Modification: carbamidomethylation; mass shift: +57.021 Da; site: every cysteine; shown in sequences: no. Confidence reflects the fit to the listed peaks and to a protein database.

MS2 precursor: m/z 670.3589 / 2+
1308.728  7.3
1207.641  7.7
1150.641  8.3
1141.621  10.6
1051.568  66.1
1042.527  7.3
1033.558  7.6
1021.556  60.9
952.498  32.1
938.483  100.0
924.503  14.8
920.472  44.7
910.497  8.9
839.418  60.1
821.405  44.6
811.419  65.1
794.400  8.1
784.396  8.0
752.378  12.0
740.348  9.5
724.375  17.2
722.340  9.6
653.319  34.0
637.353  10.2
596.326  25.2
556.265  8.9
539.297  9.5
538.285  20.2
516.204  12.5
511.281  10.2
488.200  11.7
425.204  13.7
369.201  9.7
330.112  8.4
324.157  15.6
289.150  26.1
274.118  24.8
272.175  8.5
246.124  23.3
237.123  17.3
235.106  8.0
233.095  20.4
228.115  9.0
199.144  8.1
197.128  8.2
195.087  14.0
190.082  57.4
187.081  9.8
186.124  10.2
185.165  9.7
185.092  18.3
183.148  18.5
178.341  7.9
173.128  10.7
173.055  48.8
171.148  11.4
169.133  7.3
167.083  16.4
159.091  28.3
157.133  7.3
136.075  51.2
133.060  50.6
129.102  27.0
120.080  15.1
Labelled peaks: y1+ at 133.060, a2+ at 169.133, y2-NH3+ at 173.055, y2+ at 190.082, b2+ at 197.128, y3+ at 289.150, internal PPE at 324.157, internal PPET at 425.204, internal PPETI at 538.285, b6+ at 637.353, b7+ at 752.378, a8+ at 811.419, b8-H2O+ at 821.405, b8+ at 839.418, b9-H2O+ at 920.472, b9+ at 938.483, b10-H2O+ at 1033.558, b10+ at 1051.568, b11+ at 1150.641, b12+ at 1207.641
Peptide candidates:
1. VPPETIDSVIVGN, probability 99%
PTMs: none
Elemental formula: C59H98N14O21
Monoisotopic mass: 1338.7031 Da
Matched intensity: 49%
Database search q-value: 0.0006
Taxon: Mus musculus
Precursor neutral mass: 1338.703 Da
Termini: one end was not made by the enzyme
Residues the ladder does not order: V1-P2, P3-I6

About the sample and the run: Biological source: Mus musculus. Sample conditions: material: liver; extract: carbamyl-lysine peptide immunoenrichment. Peptides were generated by digestion with trypsin. Fragmentation: HCD; instrument: Orbitrap Fusion Lumos.